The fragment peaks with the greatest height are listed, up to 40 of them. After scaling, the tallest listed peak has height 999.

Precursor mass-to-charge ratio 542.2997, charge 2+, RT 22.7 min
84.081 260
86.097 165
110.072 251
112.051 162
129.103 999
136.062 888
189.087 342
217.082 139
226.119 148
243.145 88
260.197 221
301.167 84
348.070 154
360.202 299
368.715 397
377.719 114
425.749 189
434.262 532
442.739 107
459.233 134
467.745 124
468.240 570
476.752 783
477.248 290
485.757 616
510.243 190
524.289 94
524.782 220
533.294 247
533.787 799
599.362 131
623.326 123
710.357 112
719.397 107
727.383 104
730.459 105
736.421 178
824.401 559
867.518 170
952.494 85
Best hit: SEHRLSNKL (prob. 0.99)
Explained intensity: 54%
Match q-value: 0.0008
From protein: Prostate tumor-overexpressed gene 1 protein (PTOV1, Q86YD1)
Location: 84-92
Observed mass: 1082.585 Da
Residues whose order the peaks leave open: S1-E2
Peak annotations: 260.197 -> y2, 730.459 -> y6, 867.518 -> y7, 434.262 -> y7^2+, 217.082 -> b2, 510.243 -> b4, 623.326 -> b5, 710.357 -> b6, 824.401 -> b7, 952.494 -> b8, 476.752 -> b8^2+, 425.749 -> y7-NH3^2+, 467.745 -> b8-H2O^2+, 468.240 -> b8-NH3^2+, 189.087 -> a2, 533.294 -> parent-H2O^2+, 533.787 -> parent-NH3^2+, 243.145 -> internal-NK, 84.081 -> immonium K-NH3, 86.097 -> immonium L/I, 110.072 -> immonium H

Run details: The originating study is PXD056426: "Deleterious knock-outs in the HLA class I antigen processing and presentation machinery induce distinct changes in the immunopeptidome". The biological source of the sample is Homo sapiens. Conditions of this sample: strain: HAP1; material: cultured cells; extract: HLA class I immunopeptides (W6/32 immunoprecipitation). No protease was used to prepare these peptides. Spectra from Q Exactive HF, fragmentation method HCD.